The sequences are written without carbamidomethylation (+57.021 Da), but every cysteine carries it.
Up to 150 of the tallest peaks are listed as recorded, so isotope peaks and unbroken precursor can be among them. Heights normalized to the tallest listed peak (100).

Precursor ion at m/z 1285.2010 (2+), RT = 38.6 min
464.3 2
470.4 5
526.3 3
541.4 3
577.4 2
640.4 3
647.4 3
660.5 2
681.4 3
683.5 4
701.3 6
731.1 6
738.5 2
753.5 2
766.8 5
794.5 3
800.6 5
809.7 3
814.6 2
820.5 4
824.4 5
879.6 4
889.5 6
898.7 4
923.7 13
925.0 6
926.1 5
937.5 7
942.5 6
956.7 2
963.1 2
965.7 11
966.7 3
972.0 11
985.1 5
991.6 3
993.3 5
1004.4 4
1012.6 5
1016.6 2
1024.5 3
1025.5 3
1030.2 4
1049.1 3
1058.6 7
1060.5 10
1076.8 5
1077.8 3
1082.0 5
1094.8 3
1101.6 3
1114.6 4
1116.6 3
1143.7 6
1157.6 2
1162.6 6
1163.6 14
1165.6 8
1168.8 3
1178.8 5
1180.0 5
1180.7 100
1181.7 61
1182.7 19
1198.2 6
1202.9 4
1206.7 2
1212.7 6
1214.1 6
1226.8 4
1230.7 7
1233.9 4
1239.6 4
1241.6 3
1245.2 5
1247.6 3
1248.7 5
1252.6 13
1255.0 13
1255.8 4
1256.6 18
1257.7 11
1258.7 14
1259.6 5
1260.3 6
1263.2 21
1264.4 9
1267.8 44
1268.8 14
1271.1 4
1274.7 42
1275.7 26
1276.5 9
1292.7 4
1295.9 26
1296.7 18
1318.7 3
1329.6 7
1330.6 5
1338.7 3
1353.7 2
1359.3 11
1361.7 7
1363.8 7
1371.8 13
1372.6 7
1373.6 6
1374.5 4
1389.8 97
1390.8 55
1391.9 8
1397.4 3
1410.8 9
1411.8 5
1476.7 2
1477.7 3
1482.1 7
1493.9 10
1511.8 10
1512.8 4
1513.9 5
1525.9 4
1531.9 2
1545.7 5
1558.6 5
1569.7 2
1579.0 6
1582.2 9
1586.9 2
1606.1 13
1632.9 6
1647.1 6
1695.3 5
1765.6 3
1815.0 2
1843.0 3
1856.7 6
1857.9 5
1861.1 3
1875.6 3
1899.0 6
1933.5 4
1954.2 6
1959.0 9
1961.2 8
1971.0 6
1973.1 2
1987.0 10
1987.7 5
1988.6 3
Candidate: KVNLGVGAYRTDDSQPWVLPVVR
Confidence in the match: 90%
Modified residues: none
Chemical formula: C116H185N33O33
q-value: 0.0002
Protein: Aspartate aminotransferase, cytoplasmic (Got1, P13221)
Residues: 33-55
Observed mass: 2568.387 Da
Order not fixed by the main ion series: K1-V6, G7-R10, S14-Q15, P16-V18, P20-R23
Interpreted peaks:
y10 1180.7
b13 1389.8
y10 isotope 1181.7
b13 isotope 1390.8
b12 1274.7
b12 isotope 1275.7
y11 1295.9
y11 isotope 1296.7
b13-H2O 1371.8
y8 965.7
y13-H2O 1493.9
y13 1511.8
b18 1987.0
y12 1410.8
y17 1959.0
b10 1058.6
b13-H2O isotope 1372.6
y12 isotope 1411.8
y4 470.4
y13 isotope 1512.8
y8 isotope 966.7
b15-H2O 1586.9

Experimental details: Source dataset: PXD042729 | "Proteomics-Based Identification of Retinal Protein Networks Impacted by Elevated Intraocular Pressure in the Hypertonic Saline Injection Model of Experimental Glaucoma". Sample organism: Rattus norvegicus. Experimental condition: strain: Brown Norway; material: retina; health: ocular hypertension; treatment: hypertonic saline episcleral vein injection; time: 3 weeks after ocular hypertension. The proteins had been digested by trypsin. The data come from LTQ Orbitrap Velos. MS2 resolution: low (0.5 m/z tolerance).